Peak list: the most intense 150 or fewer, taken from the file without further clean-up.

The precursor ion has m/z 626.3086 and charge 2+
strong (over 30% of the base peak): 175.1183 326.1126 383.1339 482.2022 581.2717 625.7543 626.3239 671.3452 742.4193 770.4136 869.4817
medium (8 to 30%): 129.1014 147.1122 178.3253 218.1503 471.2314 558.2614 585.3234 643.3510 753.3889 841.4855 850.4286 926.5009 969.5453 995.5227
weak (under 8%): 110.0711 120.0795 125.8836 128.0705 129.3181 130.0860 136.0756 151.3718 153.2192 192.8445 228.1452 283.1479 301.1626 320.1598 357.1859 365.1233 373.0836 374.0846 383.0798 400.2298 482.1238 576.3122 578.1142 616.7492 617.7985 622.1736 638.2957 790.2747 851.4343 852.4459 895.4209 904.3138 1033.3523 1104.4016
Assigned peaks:
ion	m/z
y1 +R	175.1183
y2 +C[Trioxidation]	326.1126
y3 +G	383.1339
y4 +V	482.2022
y5 +V	581.2717
y8 +NSL	895.4209
b2 +RA	228.1452
b3 +E	357.1859
b4 +N	471.2314
b5 +S	558.2614
b6 +L	671.3452
b7 +V	770.4136
b8 +V	869.4817
b9 +G	926.5009
y3-H2O	365.1233
b7-NH3	753.3889
a6	643.3510
a7	742.4193
a8	841.4855
parent-NH3^2	617.7985
Suggested sequence: RAENSLVVGC[Trioxidation]R
Probability: 90%
Not ruled out: none found
Modified residues: trioxidation on C10 | Molecular formula: C48H86N18O19S | Calculated monoisotopic mass: 1250.6037 Da | Mass error: -0.9 ppm | Share of listed intensity explained: 71% | Bonds covered: 9 of 10 | Residues the ladder does not order: R1-A2

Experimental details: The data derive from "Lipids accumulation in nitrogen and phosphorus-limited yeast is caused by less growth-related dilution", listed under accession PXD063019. The study covers Yarrowia lipolytica and Rhodotorula toruloides. Sample details: strain: IFO0880; material: cells; method: label-free data-dependent acquisition, Orbitrap Fusion Lumos. Proteins were cut into peptides with trypsin. Ions fragmented via HCD.